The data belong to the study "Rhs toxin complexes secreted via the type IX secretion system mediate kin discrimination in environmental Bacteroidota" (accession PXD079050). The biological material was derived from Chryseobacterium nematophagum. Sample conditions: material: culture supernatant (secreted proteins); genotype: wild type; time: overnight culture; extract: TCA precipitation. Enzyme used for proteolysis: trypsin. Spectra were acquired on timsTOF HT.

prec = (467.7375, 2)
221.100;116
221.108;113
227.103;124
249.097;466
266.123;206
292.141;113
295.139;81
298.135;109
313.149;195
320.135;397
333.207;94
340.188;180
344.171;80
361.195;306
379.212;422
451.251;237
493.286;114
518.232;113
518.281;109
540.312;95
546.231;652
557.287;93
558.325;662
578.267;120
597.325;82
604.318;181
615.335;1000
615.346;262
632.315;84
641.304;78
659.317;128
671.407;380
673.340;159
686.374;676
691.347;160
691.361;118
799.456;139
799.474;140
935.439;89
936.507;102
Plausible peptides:
#1 (-17.03)-QHAPEIEK, probability 0.99
Monoisotopic mass: 933.4556 Da
Precursor error: +5.2 ppm
Bonds covered: 5 of 7
Protein: NifU family protein (D1631_07335, A0A3M7TFJ0)
Organism: Chryseobacterium nematophagum
Neutral mass: 933.460 Da
Fragment annotation:
221.100;116 a_2
221.108;113 unknown
227.103;124 PE internal
249.097;466 b_2
266.123;206 unknown
292.141;113 a_3
295.139;81 unknown
298.135;109 unknown
313.149;195 unknown
320.135;397 b_3
333.207;94 unknown
340.188;180 PEI internal
344.171;80 unknown
361.195;306 unknown
379.212;422 unknown
451.251;237 unknown
493.286;114 unknown
518.232;113 a_5
518.281;109 y_4
540.312;95 unknown
546.231;652 b_5
557.287;93 unknown
558.325;662 unknown
578.267;120 unknown
597.325;82 y_5-H2O
604.318;181 unknown
615.335;1000 y_5
615.346;262 unknown
632.315;84 unknown
641.304;78 b_6-H2O
659.317;128 b_6
671.407;380 unknown
673.340;159 unknown
686.374;676 y_6
691.347;160 unknown
691.361;118 unknown
799.456;139 unknown
799.474;140 unknown
935.439;89 unknown
936.507;102 unknown